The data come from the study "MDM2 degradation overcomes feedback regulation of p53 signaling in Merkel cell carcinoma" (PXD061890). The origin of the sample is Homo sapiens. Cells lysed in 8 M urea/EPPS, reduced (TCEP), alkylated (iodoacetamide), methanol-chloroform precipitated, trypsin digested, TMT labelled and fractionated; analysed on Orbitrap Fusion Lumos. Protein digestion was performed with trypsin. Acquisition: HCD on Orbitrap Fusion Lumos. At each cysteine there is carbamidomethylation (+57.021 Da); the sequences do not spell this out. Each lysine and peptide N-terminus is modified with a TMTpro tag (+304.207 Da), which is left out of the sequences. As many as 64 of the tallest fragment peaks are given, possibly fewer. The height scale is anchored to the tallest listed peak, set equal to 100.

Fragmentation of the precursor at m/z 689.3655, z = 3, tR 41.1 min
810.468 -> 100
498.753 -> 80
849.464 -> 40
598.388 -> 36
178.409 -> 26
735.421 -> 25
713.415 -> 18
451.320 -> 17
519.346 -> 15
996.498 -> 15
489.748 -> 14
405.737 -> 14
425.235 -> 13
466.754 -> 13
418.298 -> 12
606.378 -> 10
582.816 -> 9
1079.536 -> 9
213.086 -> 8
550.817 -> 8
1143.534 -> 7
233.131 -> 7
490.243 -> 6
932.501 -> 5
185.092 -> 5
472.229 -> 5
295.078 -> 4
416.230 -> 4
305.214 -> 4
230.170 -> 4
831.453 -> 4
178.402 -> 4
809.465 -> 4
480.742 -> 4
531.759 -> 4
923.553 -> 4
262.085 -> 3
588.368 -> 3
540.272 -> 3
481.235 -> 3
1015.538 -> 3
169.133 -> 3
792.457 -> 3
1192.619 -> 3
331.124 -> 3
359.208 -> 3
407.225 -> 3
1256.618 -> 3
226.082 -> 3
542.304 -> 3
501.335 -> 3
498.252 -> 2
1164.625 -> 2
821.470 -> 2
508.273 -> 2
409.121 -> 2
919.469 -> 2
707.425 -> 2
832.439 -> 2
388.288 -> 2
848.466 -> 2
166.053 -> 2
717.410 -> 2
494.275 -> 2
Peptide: LTSENM[Oxidation]M[Oxidation]IPDFK
Match confidence: 99%
Next best: none found
Calculated mass: 2065.0721 Da | Error: +1.2 ppm | Intensity explained: 61% | Bond coverage: 11 of 11 | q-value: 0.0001 | Organism: Homo sapiens
Interpreted peaks:
810.468 -> 100 y4
498.753 -> 80 ?
849.464 -> 40 b5
598.388 -> 36 y2
178.409 -> 26 ?
735.421 -> 25 b4
713.415 -> 18 y3
451.320 -> 17 y1
519.346 -> 15 b2
996.498 -> 15 b6
489.748 -> 14 ?
405.737 -> 14 y4++
425.235 -> 13 ?
466.754 -> 13 ?
418.298 -> 12 b1
606.378 -> 10 b3
582.816 -> 9 ?
1079.536 -> 9 b7-CH4SO
213.086 -> 8 int PD
550.817 -> 8 ?
1143.534 -> 7 b7
233.131 -> 7 ?
490.243 -> 6 ?
932.501 -> 5 b6-CH4SO
185.092 -> 5 int PD-CO
472.229 -> 5 ?
295.078 -> 4 int M[Oxidation]M[Oxidation]
416.230 -> 4 ?
305.214 -> 4 cleaved tag
230.170 -> 4 ?
831.453 -> 4 b5-H2O
178.402 -> 4 ?
809.465 -> 4 ?
480.742 -> 4 ?
531.759 -> 4 ?
923.553 -> 4 y5
262.085 -> 3 int NM[Oxidation]
588.368 -> 3 b3-H2O
540.272 -> 3 ?
481.235 -> 3 ?
1015.538 -> 3 ?
169.133 -> 3 ?
792.457 -> 3 y4-H2O
1192.619 -> 3 b8-CH4SO
331.124 -> 3 int SEN
359.208 -> 3 ?
407.225 -> 3 ?
1256.618 -> 3 b8
226.082 -> 3 ?
542.304 -> 3 ?
501.335 -> 3 b2-H2O
498.252 -> 2 ?
1164.625 -> 2 ?
821.470 -> 2 a5
508.273 -> 2 ?
409.121 -> 2 int NM[Oxidation]M[Oxidation]
919.469 -> 2 ?
707.425 -> 2 a4
832.439 -> 2 b5-NH3
388.288 -> 2 ?
848.466 -> 2 ?
166.053 -> 2 ?
717.410 -> 2 b4-H2O
494.275 -> 2 ?